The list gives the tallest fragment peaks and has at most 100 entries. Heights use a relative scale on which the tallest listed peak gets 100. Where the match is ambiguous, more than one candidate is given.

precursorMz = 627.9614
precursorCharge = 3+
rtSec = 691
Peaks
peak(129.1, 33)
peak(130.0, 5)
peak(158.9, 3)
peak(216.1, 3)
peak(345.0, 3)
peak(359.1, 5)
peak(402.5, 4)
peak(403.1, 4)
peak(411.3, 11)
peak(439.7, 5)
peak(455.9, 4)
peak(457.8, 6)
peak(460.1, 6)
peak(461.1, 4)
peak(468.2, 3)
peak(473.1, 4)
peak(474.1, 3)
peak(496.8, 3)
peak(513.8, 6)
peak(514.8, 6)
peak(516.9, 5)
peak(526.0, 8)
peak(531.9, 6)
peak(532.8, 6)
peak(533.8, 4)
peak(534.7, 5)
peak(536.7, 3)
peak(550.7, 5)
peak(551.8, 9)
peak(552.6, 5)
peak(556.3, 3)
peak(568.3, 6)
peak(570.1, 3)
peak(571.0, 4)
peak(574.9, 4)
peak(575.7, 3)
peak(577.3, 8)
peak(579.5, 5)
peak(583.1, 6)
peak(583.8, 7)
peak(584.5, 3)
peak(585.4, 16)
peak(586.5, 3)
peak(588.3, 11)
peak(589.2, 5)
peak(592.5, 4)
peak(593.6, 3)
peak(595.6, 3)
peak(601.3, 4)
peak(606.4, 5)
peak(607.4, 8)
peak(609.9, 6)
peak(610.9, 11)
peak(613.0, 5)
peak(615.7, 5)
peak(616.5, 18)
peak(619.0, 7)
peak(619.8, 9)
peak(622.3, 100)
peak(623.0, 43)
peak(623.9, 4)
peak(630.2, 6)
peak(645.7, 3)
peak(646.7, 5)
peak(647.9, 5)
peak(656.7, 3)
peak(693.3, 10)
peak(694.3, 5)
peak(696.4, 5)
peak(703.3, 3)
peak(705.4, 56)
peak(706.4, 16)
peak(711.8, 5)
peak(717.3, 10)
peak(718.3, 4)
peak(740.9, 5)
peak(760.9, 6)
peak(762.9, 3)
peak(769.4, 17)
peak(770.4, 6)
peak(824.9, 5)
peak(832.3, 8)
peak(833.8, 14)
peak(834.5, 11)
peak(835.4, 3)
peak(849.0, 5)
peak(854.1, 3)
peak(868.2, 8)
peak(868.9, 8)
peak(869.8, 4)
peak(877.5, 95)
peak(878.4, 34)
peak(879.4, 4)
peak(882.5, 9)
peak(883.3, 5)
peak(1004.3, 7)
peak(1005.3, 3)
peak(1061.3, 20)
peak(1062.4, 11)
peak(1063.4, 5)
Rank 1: KSEKPGH(+57.02)GGDDEQTPSR (0.70)
Measured neutral mass: 1880.862 Da
Fragment ions:
216.1	b2
411.3	b7^2
460.1	y4
468.2	b9^2
526.0	b10^2
585.4	y16^3
588.3	y5
589.2	y5 13C
622.3	precursor-18^3
656.7	y12^2
705.4	y13^2
717.3	y6
718.3	y6 13C
769.4	y14^2
832.3	y7
833.8	y15^2
877.5	y16^2
1004.3	y9
1005.3	y9 13C
1061.3	y10
1062.4	y10 13C

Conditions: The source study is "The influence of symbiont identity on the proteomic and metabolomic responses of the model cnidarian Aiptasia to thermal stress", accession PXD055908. Derived from Exaiptasia diaphana. Experimental condition: material: host tissue fraction (symbionts removed). Digest: trypsin. The mass spectrometer used was Orbitrap Fusion Lumos, with HCD as the fragmentation method. The fragment scans are low resolution (about ±0.5 m/z).